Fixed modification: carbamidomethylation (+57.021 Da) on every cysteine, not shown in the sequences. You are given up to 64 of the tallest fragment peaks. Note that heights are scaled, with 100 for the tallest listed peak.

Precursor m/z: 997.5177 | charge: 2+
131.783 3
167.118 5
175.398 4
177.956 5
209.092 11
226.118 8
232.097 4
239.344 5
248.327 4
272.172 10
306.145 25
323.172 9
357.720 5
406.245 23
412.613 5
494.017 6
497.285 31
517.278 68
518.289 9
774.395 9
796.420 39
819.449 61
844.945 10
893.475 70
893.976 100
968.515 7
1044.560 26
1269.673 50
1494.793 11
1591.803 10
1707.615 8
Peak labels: 893.976 -> y16 2+ isotope; 893.475 -> y16 2+; 517.278 -> int PPPPQ; 819.449 -> y7; 1269.673 -> y11; 796.420 -> y14 2+; 497.285 -> y4; 1044.560 -> y9; 306.145 -> b3; 209.092 -> b2; 1494.793 -> y13; 272.172 -> y2; 844.945 -> y15 2+; 323.172 -> int PPQ; 226.118 -> int PQ
Best match: (-17.03)-QPPPPPQPQPQPPQPQPR
Match confidence: very high
Other possibilities: none in contention
Formula: C91H136N26O25
Calculated mass: 1993.0170 Da
Share of listed intensity explained: 82%
Precursor neutral mass: 1993.021 Da

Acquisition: This one is from Homo sapiens. Fragmentation used: HCD.